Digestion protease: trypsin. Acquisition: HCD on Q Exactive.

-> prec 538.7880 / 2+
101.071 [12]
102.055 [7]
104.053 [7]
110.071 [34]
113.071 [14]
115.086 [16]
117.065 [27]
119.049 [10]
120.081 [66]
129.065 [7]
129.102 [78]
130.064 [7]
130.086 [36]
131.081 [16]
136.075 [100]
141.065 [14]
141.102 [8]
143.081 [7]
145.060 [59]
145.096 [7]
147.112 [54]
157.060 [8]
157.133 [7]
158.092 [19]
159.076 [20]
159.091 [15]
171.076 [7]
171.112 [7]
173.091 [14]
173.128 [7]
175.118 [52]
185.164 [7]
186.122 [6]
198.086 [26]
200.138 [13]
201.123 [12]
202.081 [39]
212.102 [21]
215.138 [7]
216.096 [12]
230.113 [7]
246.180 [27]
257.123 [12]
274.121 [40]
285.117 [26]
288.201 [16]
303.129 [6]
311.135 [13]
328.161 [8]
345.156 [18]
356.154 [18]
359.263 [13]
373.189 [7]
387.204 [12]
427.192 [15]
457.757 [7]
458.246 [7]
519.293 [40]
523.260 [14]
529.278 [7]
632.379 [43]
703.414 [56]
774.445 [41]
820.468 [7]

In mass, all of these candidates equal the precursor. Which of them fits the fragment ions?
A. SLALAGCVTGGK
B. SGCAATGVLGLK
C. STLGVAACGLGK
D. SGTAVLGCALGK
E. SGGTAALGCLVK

E.

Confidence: 0.99
Ion assignments: y1-H2O 129.102; b2 145.060; y7 703.414; y1 147.112; y6 632.379; y8 774.445; y5 519.293; internal LGC 274.121; b3 202.081; y1-NH3 130.086; y2 246.180; a2 117.065; internal GGT-H2O 198.086; b4-H2O 285.117; internal GTA-H2O 212.102; b5-H2O 356.154; internal ALGC 345.156; b6-H2O 427.192; y3 359.263; internal LGCL 387.204; internal GGT 216.096; internal GTA 230.113; internal GCLV 373.189; y10-H2O^2 457.757; y10-NH3^2 458.246; b4 303.129